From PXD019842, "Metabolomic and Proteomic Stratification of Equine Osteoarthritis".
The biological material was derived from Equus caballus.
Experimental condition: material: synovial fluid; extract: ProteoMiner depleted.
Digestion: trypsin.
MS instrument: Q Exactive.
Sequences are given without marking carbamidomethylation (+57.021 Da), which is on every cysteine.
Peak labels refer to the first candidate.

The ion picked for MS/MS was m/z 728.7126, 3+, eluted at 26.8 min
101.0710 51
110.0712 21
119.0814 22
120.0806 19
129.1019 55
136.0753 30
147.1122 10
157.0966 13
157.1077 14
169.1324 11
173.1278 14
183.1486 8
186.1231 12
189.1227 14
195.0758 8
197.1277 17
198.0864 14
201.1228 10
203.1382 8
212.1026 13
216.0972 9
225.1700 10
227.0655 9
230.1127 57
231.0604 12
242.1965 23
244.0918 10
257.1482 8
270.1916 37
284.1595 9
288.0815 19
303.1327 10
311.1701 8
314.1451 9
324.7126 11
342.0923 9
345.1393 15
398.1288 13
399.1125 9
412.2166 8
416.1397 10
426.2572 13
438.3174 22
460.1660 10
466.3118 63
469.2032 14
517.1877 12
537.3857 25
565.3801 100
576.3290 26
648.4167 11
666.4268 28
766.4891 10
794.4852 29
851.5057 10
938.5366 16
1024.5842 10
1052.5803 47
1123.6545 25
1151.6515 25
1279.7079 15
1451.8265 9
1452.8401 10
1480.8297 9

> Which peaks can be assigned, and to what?
b5: 565.3801
b4: 466.3118
Q immonium: 101.0710
b10: 1052.5803
b2: 270.1916
b7: 794.4852
b6: 666.4268
b11^2: 576.3290
b11: 1151.6515
a5: 537.3857
a11: 1123.6545
a2: 242.1965
a4: 438.3174
int(DDG): 288.0815
b9: 938.5366
b12: 1279.7079
int(TQD): 345.1393
y2: 189.1227
b8^2: 426.2572
b6-H2O: 648.4167
b6-H2O^2: 324.7126
a7: 766.4891
b8: 851.5057
int(QDDG): 416.1397
int(TQDD): 460.1660
a10: 1024.5842

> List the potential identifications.
RIPVVTQGSNVQSLTQDDGVA
Estimated confidence: 99%

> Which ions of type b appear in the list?
b2, b4, b5, b6, b7, b8, b9, b10, b11 and b12.

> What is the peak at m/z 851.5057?
mz=851.5057; ion=b8; description=the first 8 residues (RIPVVTQG), charge 1+